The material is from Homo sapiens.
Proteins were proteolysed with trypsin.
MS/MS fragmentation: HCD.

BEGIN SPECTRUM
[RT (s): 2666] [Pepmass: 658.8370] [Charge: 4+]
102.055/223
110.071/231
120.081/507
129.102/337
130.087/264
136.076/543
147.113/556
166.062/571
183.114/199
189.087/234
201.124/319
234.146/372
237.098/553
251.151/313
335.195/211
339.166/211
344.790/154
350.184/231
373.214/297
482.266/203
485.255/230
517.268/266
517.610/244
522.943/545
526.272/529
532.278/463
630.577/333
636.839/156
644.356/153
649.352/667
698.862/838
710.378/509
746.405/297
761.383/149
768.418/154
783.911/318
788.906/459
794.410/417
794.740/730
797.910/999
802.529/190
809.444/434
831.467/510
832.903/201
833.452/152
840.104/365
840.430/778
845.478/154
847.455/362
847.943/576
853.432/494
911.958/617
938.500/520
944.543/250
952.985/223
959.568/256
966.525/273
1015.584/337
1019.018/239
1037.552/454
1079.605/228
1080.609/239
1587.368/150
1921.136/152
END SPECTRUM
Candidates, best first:
1. IHAREIFDSRGNPTVEVDLFTSK picked at isotope +1 | 90%
Molecular formula: C116H183N33O37
Calculated mass: 2630.3453 Da
Intensity explained: 52%
Organism: Homo sapiens
Residues the ladder does not order: A3-N12, P13-T14
Matched peaks: 102.055 is Imm-E; 110.071 is Imm-H; 120.081 is Imm-F; 129.102 is y1-H2O; 130.087 is y1-NH3; 147.113 is y1; 183.114 is int TV-H2O; 189.087 is int TS; 201.124 is int TV; 234.146 is y2; 251.151 is b2; 335.195 is y3; 482.266 is y4; 526.272 is b9-H2O++; 532.278 is b14+++; 698.862 is b12++; 710.378 is y6; 788.906 is b14-H2O++; 794.410 is y21+++; 794.740 is y21+++ iso1; 797.910 is b14++; 809.444 is y7; 840.104 is y22+++; 847.455 is b15++; 911.958 is b16++; 938.500 is y8; 952.985 is b17-NH3++; 1019.018 is b18++; 1037.552 is y9